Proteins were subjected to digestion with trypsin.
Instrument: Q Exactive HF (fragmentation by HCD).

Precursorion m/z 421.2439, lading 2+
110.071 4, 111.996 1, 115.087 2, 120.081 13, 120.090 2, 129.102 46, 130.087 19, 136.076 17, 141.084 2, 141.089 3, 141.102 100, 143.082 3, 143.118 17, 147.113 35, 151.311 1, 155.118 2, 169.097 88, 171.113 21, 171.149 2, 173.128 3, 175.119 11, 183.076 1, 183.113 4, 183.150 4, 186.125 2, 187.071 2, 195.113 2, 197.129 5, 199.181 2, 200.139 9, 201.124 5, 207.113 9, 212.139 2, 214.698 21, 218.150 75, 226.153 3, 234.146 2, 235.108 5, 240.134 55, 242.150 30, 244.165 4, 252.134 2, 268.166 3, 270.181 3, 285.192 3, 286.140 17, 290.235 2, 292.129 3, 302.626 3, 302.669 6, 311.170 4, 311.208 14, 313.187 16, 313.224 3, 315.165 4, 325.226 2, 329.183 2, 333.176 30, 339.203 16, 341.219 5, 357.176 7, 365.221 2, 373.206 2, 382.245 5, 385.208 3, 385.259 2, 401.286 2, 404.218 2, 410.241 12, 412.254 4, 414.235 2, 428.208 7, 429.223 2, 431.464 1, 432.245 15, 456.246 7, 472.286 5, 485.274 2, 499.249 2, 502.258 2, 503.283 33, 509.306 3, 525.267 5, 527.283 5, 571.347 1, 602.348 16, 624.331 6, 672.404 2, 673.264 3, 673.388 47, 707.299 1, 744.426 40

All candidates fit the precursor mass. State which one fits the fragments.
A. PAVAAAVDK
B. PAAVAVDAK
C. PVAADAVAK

B fits best.

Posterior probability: 99%
Peak identities: y1 147.113, y2 218.150, y3 333.176, y4 432.245, y5 503.283, y6 602.348, y7 673.388, y8 744.426, b2 169.097, b3 240.134, b4 339.203, b5 410.241, b6 509.306, b7 624.331, y1-H2O 129.102, y1-NH3 130.087, y2-H2O 200.139, y2-NH3 201.124, y3-H2O 315.165, y4-H2O 414.235, y5-H2O 485.274, a2 141.102, a3 212.139, a4 311.208, a5 382.245, AA-CO internal 115.087, AA internal 143.082, AV-CO internal 143.118, AV internal 171.113, DA internal 187.071, AAV internal 242.150, VAV internal 270.181, AVD internal 286.140, AAVA internal 313.187, AVAV internal 341.219, AVDA internal 357.176, VAVD internal 385.208